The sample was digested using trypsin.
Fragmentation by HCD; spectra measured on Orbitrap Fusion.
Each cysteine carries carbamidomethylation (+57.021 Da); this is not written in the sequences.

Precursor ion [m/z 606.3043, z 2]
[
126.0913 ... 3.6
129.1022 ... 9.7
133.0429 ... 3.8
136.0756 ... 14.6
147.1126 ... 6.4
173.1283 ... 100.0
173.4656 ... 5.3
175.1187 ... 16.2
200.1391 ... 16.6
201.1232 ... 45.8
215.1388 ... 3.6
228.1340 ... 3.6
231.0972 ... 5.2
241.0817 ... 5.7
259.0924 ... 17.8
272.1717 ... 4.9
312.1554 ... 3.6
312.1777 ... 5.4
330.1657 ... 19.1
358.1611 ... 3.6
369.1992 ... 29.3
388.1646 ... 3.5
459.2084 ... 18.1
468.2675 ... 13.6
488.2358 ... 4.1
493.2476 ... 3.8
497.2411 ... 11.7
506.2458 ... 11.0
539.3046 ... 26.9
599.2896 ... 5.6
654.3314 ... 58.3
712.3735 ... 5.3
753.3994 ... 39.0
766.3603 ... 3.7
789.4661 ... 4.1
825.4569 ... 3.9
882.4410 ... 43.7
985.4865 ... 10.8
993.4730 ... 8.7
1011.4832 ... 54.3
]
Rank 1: SLEDIDAVGHR
Reliability: medium
Annotation: 173.13 [a2] | 654.33 [y6] | 1011.48 [y9] | 201.12 [b2] | 882.44 [y8] | 369.20 [y3] | 539.30 [y5] | 330.17 [b3] | 175.12 [y1] | 468.27 [y4] | 497.24 [y9-H2O++] | 506.25 [y9++] | 993.47 [y9-H2O] | 312.18 [y2] | 312.16 [b3-H2O] | 358.16 [int(LED)]
Probable second peptide in the scan: NICLLGHGGSGK/2 at m/z 606.81, with 147.11 [y1] | 228.13 [b2] | 388.16 [b3] | 599.29 [y7] | 712.37 [y8] | 825.46 [y9] | 985.49 [y10]